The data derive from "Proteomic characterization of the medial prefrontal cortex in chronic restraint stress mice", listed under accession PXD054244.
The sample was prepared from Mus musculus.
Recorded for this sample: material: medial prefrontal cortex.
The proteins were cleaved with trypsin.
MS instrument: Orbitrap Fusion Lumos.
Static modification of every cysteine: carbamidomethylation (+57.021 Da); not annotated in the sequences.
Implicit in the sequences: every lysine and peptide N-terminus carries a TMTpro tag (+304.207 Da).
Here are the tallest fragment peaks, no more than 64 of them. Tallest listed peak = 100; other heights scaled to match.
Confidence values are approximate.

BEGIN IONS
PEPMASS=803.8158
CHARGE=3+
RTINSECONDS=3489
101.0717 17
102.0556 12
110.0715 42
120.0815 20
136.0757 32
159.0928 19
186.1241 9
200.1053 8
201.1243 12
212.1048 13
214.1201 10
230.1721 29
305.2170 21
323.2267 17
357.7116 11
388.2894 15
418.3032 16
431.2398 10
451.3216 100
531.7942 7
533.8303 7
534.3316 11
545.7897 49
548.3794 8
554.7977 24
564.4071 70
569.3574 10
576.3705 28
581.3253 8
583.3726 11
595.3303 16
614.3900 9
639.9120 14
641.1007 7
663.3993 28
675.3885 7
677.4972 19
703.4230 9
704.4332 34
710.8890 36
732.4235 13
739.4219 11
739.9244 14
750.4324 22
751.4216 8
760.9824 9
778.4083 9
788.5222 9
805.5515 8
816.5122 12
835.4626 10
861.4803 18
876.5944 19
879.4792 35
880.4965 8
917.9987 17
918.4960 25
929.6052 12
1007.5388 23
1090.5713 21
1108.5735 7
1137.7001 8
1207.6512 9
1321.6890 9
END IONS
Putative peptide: TGLSSEQTVNVLAQILK, 0.99
Modifications: only the fixed ones
Chemical formula: C94[13C]14H187N23[15N]4O33
Precursor mass error: +5.0 ppm
Intensity explained: 43%
Bonds covered: 13 of 16
Protein match: General transcription factor IIF subunit 1 (Gtf2f1, Q3THK3)
Residues: 473-489
Protein's organism: Mus musculus
Observed mass: 2408.426 Da
Fragment assignments:
101.0717: immonium Q
102.0556: immonium E
305.2170: tag ion
451.3216: y(1)
548.3794: a(3)
564.4071: y(2)
576.3705: b(3)
663.3993: b(4)
677.4972: y(3)
732.4235: b(5)-H2O
750.4324: b(5)
788.5222: y(4)-NH3
805.5515: y(4)
861.4803: b(6)-H2O
876.5944: y(5)
879.4792: b(6)
1007.5388: b(7)
1090.5713: b(8)-H2O
1108.5735: b(8)
1207.6512: b(9)
1321.6890: b(10)